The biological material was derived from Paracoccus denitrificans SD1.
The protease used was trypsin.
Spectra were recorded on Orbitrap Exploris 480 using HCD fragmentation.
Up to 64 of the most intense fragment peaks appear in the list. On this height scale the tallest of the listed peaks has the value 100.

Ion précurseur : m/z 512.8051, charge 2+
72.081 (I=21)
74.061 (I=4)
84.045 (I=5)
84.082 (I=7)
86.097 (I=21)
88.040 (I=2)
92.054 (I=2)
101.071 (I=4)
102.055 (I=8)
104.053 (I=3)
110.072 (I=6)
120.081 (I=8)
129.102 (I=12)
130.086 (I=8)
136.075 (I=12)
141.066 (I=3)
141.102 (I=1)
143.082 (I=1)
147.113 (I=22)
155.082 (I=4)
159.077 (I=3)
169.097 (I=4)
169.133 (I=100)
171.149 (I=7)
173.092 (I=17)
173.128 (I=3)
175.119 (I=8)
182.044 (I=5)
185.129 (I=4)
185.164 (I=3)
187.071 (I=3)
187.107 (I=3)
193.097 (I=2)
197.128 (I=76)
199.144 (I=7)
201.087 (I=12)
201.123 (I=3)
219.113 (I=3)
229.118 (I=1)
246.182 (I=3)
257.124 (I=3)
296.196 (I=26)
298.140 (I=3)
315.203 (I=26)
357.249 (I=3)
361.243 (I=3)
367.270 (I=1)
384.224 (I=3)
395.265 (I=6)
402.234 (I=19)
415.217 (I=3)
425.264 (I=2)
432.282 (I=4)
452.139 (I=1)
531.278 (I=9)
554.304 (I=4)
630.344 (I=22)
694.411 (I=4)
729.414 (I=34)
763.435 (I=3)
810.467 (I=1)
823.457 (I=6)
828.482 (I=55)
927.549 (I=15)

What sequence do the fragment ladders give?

The uncharged mass of the precursor at m/z 512.8051 (2+) is 1023.596 Da.

Start at 19.018 (water plus a proton) and follow the y series from the C-terminus:
y1 147.113: +128.095 = K
y3 315.203: +168.090 = possibly A + P
y4 402.234: +87.031 = S
y5 531.278: +129.044 = E
y6 630.344: +99.066 = V
y7 729.414: +99.070 = V
y8 828.482: +99.068 = V
y9 927.549: +99.067 = V
Mass difference, last y ion to MH+: 97.05 = P

b ions: N-terminus first, starting mass one proton (1.007):
b2 197.128: +196.121 = possibly P + V
b3 296.196: +99.068 = V
b4 395.265: +99.069 = V

Sequence with mass gaps: PVVVVES(168.090 Da)K.

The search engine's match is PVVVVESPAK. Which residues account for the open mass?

The gap of 168.090 is PA, calculated 168.090.
The peptide's calculated mass is 1023.596 Da.

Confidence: confident
Identified fragments: 147.113 = y1+ +K, 315.203 = y3+ +PA, 402.234 = y4+ +S, 531.278 = y5+ +E, 630.344 = y6+ +V, 729.414 = y7+ +V, 828.482 = y8+ +V, 927.549 = y9+ +V, 197.128 = b2+ +PV, 296.196 = b3+ +V, 395.265 = b4+ +V, 129.102 = y1-H2O+, 130.086 = y1-NH3+, 201.123 = y2-NH3+, 384.224 = y4-H2O+, 810.467 = y8-H2O+, 169.133 = a2+, 367.270 = a4+, 141.102 = PA-CO internal, 169.097 = PA internal, 171.149 = VV-CO internal, 199.144 = VV internal, 229.118 = VE internal, 415.217 = VVES internal, 72.081 = imm V, 84.045 = imm E-H2O, 84.082 = imm K-NH3, 102.055 = imm E